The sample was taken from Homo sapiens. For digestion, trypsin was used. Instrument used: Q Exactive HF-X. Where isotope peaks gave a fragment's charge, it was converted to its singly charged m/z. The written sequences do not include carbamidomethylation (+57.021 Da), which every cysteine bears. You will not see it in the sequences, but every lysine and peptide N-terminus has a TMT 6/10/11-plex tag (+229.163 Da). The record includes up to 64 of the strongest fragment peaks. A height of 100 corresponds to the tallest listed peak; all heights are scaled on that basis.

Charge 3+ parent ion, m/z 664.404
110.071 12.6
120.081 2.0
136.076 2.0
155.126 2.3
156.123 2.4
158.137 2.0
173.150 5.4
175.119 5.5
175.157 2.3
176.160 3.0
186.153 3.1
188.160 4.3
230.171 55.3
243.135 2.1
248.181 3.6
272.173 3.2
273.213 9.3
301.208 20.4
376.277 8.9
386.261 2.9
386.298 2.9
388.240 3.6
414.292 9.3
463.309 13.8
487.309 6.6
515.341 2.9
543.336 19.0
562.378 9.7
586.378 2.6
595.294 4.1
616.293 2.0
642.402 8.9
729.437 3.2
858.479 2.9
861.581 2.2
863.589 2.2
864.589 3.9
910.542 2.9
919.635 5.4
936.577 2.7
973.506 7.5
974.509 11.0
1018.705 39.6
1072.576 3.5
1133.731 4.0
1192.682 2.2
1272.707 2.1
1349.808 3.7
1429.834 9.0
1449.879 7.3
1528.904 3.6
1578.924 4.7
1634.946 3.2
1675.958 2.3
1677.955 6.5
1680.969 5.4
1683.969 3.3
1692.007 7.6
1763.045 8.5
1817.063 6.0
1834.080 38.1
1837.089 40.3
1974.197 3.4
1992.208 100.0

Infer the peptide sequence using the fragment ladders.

Neutral precursor mass: 1990.190 Da, from m/z 664.404 at charge 3+.

Take water plus a proton (19.018) as the start and read the y series from the C-terminus:
y1 376.277: +357.259 = K(+229.16)
y2 463.309: +87.032 = S
y3 562.378: +99.069 = V
y4 919.635: +357.257 = K(+229.16)
y5 1018.705: +99.070 = V
y6 1133.731: +115.026 = D
y8 1349.808: +216.077 = possibly D + T, or E + S (order not shown)
Last y -> MH+ (whole peptide): 641.39 = an unassigned stretch

b ions: N-terminus first, starting mass one proton (1.007):
b1 301.208: +300.201 = A with the terminal +229.16
b2 414.292: +113.084 = L/I
b3 543.336: +129.044 = E
b4 642.402: +99.066 = V
b5 729.437: +87.035 = S
b6 858.479: +129.042 = E
b7 973.506: +115.027 = D
b8 1072.576: +99.070 = V
b9 1429.834: +357.258 = K(+229.16)
b10 1528.904: +99.070 = V
Beyond the last b ion, up to the whole peptide (MH+, less water): 444.28 = possibly K(+229.16) + S (order not shown)

So the match is ALEVSEDVKVSK, and its mass works out to 1990.192 Da. These steps cannot tell L from I.

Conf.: 99%
Peak annotations: 230.17 (intact tag); 273.21 (a1+); 301.21 (b1+); 376.28 (y1+); 386.30 (a2+); 414.29 (b2+); 463.31 (y2+); 515.34 (a3+); 543.34 (b3+); 562.38 (y3+); 642.40 (b4+); 729.44 (b5+); 858.48 (b6+); 919.64 (y4+); 973.51 (b7+); 1018.71 (y5+); 1072.58 (b8+); 1133.73 (y6+); 1349.81 (y8+); 1429.83 (b9+); 1528.90 (b10+)